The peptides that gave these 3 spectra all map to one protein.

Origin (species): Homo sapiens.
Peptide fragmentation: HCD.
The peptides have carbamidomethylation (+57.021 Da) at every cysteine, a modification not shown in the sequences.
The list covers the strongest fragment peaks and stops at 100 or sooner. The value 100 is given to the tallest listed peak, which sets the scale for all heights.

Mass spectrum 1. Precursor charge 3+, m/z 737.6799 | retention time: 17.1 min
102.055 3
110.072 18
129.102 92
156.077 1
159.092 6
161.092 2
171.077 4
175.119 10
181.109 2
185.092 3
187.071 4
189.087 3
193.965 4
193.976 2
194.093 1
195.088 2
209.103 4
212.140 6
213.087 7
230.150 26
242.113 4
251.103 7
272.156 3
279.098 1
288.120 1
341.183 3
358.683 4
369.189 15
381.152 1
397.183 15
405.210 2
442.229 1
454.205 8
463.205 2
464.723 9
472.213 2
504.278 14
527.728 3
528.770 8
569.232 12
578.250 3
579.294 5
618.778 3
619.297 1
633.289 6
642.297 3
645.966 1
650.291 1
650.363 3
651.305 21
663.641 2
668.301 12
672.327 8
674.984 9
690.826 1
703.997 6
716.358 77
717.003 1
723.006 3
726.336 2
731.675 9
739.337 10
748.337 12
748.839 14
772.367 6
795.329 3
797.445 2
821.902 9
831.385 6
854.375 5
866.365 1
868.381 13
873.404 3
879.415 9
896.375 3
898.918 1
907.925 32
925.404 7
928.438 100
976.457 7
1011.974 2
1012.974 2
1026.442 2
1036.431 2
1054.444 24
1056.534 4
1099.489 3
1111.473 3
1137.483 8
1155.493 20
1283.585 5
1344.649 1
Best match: TSAHGN(deam)VAEGETKPDPDVTER
P(correct): 0.99
Not ruled out: none close
Fragment annotation: immonium E = 102.055; immonium H = 110.072; a(2) = 161.092; b(2)-H2O = 171.077; y(1) = 175.119; internal AH-CO = 181.109; internal PD-CO = 185.092; internal EG = 187.071; b(2) = 189.087; internal HG = 195.088; internal AH = 209.103; internal TK-H2O = 212.140; internal PD = 213.087; internal TK = 230.150; b(3)-H2O = 242.113; internal GET = 288.120; internal KPD = 341.183; y(6)^2 = 358.683; a(4) = 369.189; internal AHGN(deam) = 381.152; b(4) = 397.183; y(3) = 405.210; internal TKPD = 442.229; b(5) = 454.205; b(10)^2 = 463.205; y(8)^2 = 464.723; y(4) = 504.278; b(11)^2 = 527.728; y(9)^2 = 528.770; b(6) = 569.232; b(12)^2 = 578.250; y(10)^2 = 579.294; b(13)-H2O^2 = 633.289; b(13)^2 = 642.297; b(7)-H2O = 650.291; y(18)^3 = 651.305; b(7) = 668.301; y(12)^2 = 672.327; y(19)^3 = 674.984; b(14)^2 = 690.826; y(20)^3 = 703.997; y(6) = 716.358; parent-H2O^3 = 731.675; b(8) = 739.337; b(15)^2 = 748.337; b(15)^2 13C = 748.839; y(14)^2 = 772.367; y(15)^2 = 821.902; y(7) = 831.385; b(17)^2 = 854.375; b(9) = 868.381; y(16)^2 = 879.415; y(17)-H2O^2 = 898.918; y(17)^2 = 907.925; b(10) = 925.404; y(8) = 928.438; y(18)^2 = 976.457; y(19)^2 = 1011.974; b(11)-H2O = 1036.431; b(11) = 1054.444; y(9) = 1056.534; b(12)-H2O = 1137.483; b(12) = 1155.493; b(13) = 1283.585

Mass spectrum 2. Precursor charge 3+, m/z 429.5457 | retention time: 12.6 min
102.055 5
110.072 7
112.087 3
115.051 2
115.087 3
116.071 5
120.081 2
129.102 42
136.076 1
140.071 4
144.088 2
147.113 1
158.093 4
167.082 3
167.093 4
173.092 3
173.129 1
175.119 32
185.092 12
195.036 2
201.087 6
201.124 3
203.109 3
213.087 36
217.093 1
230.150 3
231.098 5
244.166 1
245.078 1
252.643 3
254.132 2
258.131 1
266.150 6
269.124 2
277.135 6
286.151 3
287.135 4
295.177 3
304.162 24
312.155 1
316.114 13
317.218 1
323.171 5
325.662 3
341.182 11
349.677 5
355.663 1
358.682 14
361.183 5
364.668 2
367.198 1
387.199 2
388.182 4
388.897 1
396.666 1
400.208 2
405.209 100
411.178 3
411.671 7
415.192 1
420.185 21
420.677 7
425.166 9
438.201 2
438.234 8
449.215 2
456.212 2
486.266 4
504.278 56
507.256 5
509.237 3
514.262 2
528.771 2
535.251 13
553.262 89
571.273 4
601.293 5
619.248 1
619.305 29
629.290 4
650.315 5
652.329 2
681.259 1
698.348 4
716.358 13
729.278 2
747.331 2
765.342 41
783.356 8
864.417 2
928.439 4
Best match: ETKPDPDVTER
P(correct): 0.99
Not ruled out: none close
Fragment annotation: a(1) = 102.055; immonium R-NH3 = 112.087; y(1)-NH3 = 158.093; internal VT-CO = 173.129; y(1) = 175.119; internal VT = 201.124; y(3)^2 = 203.109; b(2)-H2O = 213.087; internal TK = 230.150; b(2) = 231.098; y(4)^2 = 252.643; b(5)-H2O^2 = 277.135; y(2)-H2O = 286.151; y(2)-NH3 = 287.135; y(2) = 304.162; internal PDV = 312.155; b(6)-H2O^2 = 325.662; b(3)-H2O = 341.182; y(6)-H2O^2 = 349.677; y(6)^2 = 358.682; y(3)-H2O = 387.199; y(3)-NH3 = 388.182; y(3) = 405.209; internal PDPD = 425.166; b(4)-H2O = 438.234; y(8)-NH3^2 = 456.212; y(4)-H2O = 486.266; y(4) = 504.278; y(9)^2 = 528.771; b(5)-H2O = 553.262; b(5) = 571.273; y(5)-H2O = 601.293; y(5) = 619.305; b(6)-H2O = 650.315; y(6)-H2O = 698.348; y(6) = 716.358; b(7)-H2O = 765.342; b(7) = 783.356; b(8)-H2O = 864.417; y(8) = 928.439

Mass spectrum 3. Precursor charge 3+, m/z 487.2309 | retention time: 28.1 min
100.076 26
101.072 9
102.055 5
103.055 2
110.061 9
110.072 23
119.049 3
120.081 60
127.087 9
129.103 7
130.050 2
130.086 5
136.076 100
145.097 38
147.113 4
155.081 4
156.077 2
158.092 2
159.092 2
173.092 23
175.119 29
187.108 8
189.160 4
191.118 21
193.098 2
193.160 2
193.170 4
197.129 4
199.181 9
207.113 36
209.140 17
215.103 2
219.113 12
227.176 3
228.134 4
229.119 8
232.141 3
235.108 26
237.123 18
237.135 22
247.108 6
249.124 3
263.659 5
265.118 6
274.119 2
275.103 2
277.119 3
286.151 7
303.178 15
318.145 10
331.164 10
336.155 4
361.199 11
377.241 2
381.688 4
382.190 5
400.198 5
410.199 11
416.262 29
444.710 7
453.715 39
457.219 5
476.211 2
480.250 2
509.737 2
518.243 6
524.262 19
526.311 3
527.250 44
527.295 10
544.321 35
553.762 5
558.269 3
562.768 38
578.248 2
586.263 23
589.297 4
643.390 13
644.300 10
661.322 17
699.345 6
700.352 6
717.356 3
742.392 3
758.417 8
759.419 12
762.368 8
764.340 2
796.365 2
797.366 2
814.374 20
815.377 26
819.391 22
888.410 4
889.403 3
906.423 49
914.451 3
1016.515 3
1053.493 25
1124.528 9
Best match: ATYAFSGTHYWR
P(correct): 0.99
Not ruled out: none close
Fragment annotation: immonium H = 110.072; immonium F = 120.081; immonium Y = 136.076; a(2) = 145.097; b(2)-H2O = 155.081; y(1)-NH3 = 158.092; immonium W = 159.092; b(2) = 173.092; y(1) = 175.119; internal AF-CO = 191.118; internal YA-CO = 207.113; internal AF = 219.113; internal YA = 235.108; internal TY-CO = 237.123; internal TY-H2O = 247.108; internal TY = 265.118; b(3)-H2O = 318.145; y(4)^2 = 331.164; b(3) = 336.155; y(2) = 361.199; y(5)^2 = 381.688; y(6)^2 = 410.199; y(7)-H2O^2 = 444.710; y(7)^2 = 453.715; y(8)-H2O^2 = 518.243; y(3) = 524.262; y(8)^2 = 527.250; y(9)-H2O^2 = 553.762; y(9)^2 = 562.768; y(10)^2 = 644.300; y(4) = 661.322; y(5) = 762.368; y(6) = 819.391; y(7)-H2O = 888.410; y(7)-NH3 = 889.403; y(7) = 906.423; y(8) = 1053.493; y(9) = 1124.528

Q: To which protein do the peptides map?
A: Hemopexin (HPX, P02790).

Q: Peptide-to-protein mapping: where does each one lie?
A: TSAHGNVAEGETKPDPDVTER (29-49), ETKPDPDVTER (39-49), ATYAFSGTHYWR (273-284).

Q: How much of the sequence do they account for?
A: 7%, that is 33 of 462 residues.